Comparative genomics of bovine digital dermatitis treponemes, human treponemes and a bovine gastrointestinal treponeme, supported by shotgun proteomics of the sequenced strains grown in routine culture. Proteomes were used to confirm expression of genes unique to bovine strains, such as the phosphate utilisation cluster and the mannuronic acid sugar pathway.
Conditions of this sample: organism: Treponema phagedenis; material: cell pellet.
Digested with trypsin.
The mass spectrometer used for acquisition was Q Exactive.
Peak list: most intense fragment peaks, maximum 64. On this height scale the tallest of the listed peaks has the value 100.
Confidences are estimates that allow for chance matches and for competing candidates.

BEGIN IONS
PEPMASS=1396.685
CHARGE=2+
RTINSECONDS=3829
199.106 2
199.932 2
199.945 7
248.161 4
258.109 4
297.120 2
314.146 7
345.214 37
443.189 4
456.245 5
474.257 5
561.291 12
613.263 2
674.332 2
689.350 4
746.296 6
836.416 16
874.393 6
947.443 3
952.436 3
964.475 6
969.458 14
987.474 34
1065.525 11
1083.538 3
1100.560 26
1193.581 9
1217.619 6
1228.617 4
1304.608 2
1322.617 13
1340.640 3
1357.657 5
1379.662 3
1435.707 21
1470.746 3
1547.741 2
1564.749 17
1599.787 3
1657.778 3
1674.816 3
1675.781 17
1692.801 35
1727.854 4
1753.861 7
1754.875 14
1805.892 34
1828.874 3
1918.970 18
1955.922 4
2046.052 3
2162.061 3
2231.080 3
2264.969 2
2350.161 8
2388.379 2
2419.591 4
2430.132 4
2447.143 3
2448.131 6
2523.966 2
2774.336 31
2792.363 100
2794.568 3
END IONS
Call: NAQESTDKLIQELEQTQFQSEPTK - 0.99
PTMs: none; Formula: C118H190N32O46; Monoisotopic mass: 2791.3512 Da; Matched intensity: 83%; Cleavages seen: 18 of 23; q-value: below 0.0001; Neutral mass: 2791.355 Da
Annotated peaks: 2792.363 = parent; 345.214 = y3; 1692.801 = y14; 1805.892 = y15; 987.474 = b9; 1100.560 = b10; 1435.707 = y12; 1918.970 = y16; 1675.781 = y14-NH3; 1564.749 = y13; 836.416 = y7; 969.458 = b9-H2O; 1322.617 = y11; 561.291 = y5; 1065.525 = y9; 1193.581 = y10; 2350.161 = y20; 314.146 = b3; 746.296 = b7; 964.475 = y8; 874.393 = b8; 2448.131 = b21; 456.245 = y4-H2O; 1357.657 = b12; 474.257 = y4; 689.350 = y6; 443.189 = b4; 248.161 = y2; 258.109 = internal QE; 1727.854 = b15; 1228.617 = b11; 2430.132 = b21-H2O; 1599.787 = b14; 947.443 = y8-NH3; 1340.640 = b12-NH3; 1470.746 = b13; 1083.538 = b10-NH3; 1828.874 = b16; 1674.816 = y14-H2O; 297.120 = b3-NH3; 613.263 = b6-H2O; 1304.608 = y11-H2O; 1547.741 = y13-NH3; 199.106 = internal PT